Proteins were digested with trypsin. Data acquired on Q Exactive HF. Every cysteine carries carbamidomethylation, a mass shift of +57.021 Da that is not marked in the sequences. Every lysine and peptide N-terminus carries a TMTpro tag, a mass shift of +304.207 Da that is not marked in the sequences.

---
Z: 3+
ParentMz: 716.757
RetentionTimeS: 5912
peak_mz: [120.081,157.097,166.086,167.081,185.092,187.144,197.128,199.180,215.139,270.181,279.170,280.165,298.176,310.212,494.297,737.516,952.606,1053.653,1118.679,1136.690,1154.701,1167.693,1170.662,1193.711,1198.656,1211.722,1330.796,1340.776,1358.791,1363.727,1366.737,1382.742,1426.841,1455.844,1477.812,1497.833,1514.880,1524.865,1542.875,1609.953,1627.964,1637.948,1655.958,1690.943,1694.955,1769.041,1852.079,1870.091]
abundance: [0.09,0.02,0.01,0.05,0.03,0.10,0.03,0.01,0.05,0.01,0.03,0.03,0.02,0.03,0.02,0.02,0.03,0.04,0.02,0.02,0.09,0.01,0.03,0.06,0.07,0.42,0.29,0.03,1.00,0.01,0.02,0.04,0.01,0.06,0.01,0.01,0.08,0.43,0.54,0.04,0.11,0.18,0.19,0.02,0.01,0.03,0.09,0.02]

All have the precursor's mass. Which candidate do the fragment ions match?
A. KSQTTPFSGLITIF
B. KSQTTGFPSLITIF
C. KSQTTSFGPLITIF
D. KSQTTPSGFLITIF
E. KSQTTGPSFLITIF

Option B, KSQTTGFPSLITIF. b and y ions matched: 10 for A, 13 for B, 10 for C, 10 for D and 11 for E.

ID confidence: firm
Fragment ions:
  1358.79 b7
  1542.88 b9
  1524.87 b9-18
  1211.72 b6
  1330.80 a7
  1655.96 b10
  1637.95 b10-18
  1627.96 a10
  187.14 int IT-28
  1154.70 b5
  120.08 Imm-F
  1852.08 b12-18
  1514.88 a9
  1455.84 b8
  1193.71 b6-18
  215.14 int IT
  167.08 int PS-18
  1053.65 b4
  185.09 int PS
  952.61 b3
  280.17 int PSL-18
  197.13 int IT-18
  1769.04 b11
  279.17 y2
  1340.78 b7-18
  298.18 int PSL
  737.52 b1
  1136.69 b5-18
  1870.09 b12
  157.10 int PS-28
  166.09 y1